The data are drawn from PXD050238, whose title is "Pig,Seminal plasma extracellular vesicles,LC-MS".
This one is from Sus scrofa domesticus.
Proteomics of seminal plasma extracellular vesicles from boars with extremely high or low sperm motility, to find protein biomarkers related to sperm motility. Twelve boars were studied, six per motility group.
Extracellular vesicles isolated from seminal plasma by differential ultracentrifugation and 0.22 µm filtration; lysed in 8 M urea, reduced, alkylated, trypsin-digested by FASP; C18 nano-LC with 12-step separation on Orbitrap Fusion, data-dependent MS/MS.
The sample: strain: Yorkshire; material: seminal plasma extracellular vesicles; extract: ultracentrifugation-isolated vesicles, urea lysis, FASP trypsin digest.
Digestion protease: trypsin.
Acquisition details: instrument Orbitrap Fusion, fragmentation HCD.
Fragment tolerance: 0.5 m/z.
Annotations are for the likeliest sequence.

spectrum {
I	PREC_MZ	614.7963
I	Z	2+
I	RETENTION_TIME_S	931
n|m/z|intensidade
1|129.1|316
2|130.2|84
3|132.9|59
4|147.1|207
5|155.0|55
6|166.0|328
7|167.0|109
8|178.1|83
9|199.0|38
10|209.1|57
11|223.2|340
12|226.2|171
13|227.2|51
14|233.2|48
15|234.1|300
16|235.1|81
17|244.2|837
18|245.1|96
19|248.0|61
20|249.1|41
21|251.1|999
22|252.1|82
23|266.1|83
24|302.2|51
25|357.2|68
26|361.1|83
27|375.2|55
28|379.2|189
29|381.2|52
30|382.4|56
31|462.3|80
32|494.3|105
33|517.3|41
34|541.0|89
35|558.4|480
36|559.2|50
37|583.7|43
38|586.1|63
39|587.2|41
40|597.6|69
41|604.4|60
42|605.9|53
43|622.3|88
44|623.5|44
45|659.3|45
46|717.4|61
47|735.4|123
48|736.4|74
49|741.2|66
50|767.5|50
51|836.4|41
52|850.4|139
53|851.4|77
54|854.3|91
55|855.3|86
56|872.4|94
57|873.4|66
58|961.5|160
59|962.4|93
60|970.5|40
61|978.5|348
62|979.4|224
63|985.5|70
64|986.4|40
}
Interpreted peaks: 147.1 [y1] | 244.2 [y2] | 375.2 [y3] | 462.3 [y4] | 622.3 [y5] | 735.4 [y6] | 850.4 [y7] | 978.5 [y8] | 558.4 [y9++] | 251.1 [b2] | 379.2 [b3] | 494.3 [b4] | 767.5 [b6] | 854.3 [b7] | 985.5 [b8] | 129.1 [y1-H2O] | 226.2 [y2-H2O] | 357.2 [y3-H2O] | 717.4 [y6-H2O] | 961.5 [y8-NH3] | 233.2 [b2-H2O] | 361.1 [b3-H2O] | 836.4 [b7-H2O] | 223.2 [a2] | 605.9 [precursor-H2O++] | 623.5 [y5 isotope] | 736.4 [y6 isotope] | 851.4 [y7 isotope] | 962.4 [y8-NH3 isotope] | 979.4 [y8 isotope] | 986.4 [b8 isotope]
Top candidate: LHQDIC(+57.02)SMPK
Estimated confidence: very strong, 99%
Next best: -
Modifications: carbamidomethylation on C6 | Monoisotopic mass: 1227.5740 Da | Mass error: +3.3 ppm | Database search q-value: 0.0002 | Order not shown by the fragments: none